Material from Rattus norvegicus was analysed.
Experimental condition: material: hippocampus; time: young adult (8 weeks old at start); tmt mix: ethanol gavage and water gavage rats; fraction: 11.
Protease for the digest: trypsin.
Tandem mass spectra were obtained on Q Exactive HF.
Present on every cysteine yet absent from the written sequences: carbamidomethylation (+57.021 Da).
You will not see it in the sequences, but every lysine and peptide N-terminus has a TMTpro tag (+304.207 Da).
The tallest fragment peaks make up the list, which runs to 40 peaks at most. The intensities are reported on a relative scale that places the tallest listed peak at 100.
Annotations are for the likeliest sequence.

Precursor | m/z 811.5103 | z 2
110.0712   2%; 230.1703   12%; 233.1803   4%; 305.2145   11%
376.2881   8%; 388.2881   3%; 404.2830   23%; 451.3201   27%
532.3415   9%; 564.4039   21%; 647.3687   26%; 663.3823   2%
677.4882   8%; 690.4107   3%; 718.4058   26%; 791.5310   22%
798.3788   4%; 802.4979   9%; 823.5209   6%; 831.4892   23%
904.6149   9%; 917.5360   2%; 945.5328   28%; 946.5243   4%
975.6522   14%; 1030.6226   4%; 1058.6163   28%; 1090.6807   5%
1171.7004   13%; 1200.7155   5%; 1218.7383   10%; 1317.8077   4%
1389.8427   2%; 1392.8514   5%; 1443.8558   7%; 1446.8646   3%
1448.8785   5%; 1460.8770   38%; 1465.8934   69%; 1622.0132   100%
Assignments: {"p": 1622.0132, "b_7": 1058.6163, "b_6": 945.5328, "y_1": 451.3201, "b_3": 647.3687, "b_4": 718.4058, "b_5": 831.4892, "b_1": 404.2830, "y_4": 791.5310, "y_2": 564.4039, "y_6": 975.6522, "b_8": 1171.7004, "tag ion": 305.2145, "y_8": 1218.7383, "b_2": 532.3415, "p-H2O(2+)": 802.4979, "y_5": 904.6149, "a_1": 376.2881, "y_3": 677.4882, "y_7": 1090.6807, "a_7": 1030.6226, "a_4": 690.4107, "a_6": 917.5360}
Top hit: VQDAINILK
Assignment confidence: confident, 99%
PTMs: only the fixed ones; Calculated mass: 1621.0060 Da; Precursor error: +0.0 ppm; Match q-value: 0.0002; Protein's organism: Rattus norvegicus; Observed mass: 1621.006 Da; Order not shown by the fragments: none